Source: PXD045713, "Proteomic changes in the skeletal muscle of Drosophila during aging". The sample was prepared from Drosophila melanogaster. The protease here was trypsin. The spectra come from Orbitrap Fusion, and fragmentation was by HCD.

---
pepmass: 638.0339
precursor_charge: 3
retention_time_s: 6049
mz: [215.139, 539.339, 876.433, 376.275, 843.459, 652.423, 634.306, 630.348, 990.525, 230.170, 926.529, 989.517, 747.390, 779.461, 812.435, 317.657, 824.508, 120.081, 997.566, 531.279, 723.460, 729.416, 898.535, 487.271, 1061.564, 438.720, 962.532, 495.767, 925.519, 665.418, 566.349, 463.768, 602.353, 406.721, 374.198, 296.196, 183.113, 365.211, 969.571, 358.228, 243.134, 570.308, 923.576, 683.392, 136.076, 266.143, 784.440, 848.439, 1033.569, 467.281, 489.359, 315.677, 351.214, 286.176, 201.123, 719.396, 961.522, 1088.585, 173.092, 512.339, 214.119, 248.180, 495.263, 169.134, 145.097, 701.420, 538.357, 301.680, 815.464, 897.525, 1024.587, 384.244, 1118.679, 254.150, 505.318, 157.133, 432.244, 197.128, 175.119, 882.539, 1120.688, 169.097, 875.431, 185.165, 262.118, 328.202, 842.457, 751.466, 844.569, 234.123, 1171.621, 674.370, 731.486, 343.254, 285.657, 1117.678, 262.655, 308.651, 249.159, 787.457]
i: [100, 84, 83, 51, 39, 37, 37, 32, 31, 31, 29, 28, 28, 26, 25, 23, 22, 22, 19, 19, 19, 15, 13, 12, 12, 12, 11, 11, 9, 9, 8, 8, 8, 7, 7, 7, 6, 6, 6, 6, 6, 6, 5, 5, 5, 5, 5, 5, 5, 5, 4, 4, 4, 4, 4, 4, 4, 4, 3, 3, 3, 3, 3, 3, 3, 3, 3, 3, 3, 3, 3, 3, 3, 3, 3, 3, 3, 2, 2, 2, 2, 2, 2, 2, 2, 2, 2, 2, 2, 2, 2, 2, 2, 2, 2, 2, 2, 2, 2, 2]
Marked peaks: 376.28: y1 | 539.34: y2 | 652.42: y3 | 723.46: y4 | 824.51: y5 | 923.58: y6 | 358.23: b1 | 487.27: b2 | 634.31: b3 | 747.39: b4 | 876.43: b5 | 989.52: b6 | 1088.59: b7 | 570.31: b3-CH4SO | 683.39: b4-CH4SO | 812.44: b5-CH4SO | 925.52: b6-CH4SO | 1024.59: b7-CH4SO | 1171.62: b8-H2O | 719.40: a4 | 848.44: a5 | 961.52: a6 | 286.18: internal TAI | 136.08: immonium Y | 230.17: whole tag | 990.53: b6 isotope
ID: (tmt)-QEM(ox)LEIVTAIYK(tmt), probability 0.99
Calculated monoisotopic mass: 1911.0793 Da
Intensity explained: 48%
Backbone bonds with an ion: 11 of 11
Protein: Neurocalcin homolog (Nca, P42325)
Residues: 119-130
Organism: Drosophila melanogaster
Residues whose order the peaks leave open: none